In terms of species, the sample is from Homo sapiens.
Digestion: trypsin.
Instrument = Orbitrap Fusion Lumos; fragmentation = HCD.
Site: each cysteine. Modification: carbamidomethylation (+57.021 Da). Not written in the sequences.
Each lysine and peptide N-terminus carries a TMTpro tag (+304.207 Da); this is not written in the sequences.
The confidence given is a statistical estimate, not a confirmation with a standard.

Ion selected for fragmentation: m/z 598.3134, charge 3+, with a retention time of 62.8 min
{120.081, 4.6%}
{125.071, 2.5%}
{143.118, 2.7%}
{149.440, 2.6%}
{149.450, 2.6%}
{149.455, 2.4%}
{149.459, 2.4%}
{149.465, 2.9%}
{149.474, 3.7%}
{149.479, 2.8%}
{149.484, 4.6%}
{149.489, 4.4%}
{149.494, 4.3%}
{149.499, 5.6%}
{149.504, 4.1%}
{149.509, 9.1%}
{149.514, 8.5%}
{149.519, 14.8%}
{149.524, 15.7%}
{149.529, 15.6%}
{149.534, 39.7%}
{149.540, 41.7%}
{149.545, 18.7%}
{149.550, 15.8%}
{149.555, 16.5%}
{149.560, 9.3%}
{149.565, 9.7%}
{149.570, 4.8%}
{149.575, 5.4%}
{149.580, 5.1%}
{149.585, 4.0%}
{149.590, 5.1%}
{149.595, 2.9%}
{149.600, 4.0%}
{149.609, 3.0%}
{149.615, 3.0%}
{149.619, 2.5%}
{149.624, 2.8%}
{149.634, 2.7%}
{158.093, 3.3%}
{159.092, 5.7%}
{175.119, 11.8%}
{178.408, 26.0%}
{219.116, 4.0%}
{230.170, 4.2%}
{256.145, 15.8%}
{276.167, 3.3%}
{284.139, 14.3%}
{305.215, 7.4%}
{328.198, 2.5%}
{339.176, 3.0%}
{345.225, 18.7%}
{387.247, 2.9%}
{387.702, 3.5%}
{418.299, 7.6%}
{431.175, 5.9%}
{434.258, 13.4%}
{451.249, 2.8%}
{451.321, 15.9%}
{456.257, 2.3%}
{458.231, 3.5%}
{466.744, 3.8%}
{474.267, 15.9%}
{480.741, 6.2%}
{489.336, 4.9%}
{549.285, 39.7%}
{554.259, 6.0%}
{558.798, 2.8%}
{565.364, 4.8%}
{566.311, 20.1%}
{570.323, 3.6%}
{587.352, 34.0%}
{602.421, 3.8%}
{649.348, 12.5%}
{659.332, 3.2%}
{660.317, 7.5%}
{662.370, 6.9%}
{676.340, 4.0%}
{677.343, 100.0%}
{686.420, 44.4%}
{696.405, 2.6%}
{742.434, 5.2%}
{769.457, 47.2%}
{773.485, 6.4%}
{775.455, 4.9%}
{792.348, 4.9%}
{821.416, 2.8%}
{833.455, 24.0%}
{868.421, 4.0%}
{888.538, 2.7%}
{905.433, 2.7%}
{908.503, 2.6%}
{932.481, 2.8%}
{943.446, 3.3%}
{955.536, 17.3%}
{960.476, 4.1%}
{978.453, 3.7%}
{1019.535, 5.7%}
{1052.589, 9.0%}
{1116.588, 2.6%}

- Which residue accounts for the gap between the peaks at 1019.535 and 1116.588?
  Gap 97.053: proline (P), residue mass 97.053.

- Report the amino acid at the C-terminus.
  The residue is arginine (R).

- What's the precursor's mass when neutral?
  Multiplying (m/z − 1.00728) by 3 gives a neutral mass of 1791.918 Da.

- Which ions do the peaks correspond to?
  175.119 y1, 345.225 y3, 474.267 y4, 587.352 y5, 686.420 y6, 833.455 y7, 1019.535 y8, 1116.588 y9, 558.798 y9^2, 434.258 b1, 549.285 b2, 677.343 b3, 960.476 b5, 158.093 y1-NH3, 328.198 y3-NH3, 456.257 y4-H2O, 570.323 y5-NH3, 769.457 y7-CH4SO, 955.536 y8-CH4SO, 1052.589 y9-CH4SO, 659.332 b3-H2O, 660.317 b3-NH3, 943.446 b5-NH3, 649.348 a3, 932.481 a5, 431.175 int. PWM(+15.99), 159.092 Imm-W, 305.215 intact tag

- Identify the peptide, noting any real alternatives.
  EDQPWM(+15.99)VIEGIR
Probability correct: 99%

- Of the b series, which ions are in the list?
  b1, b2, b3 and b5.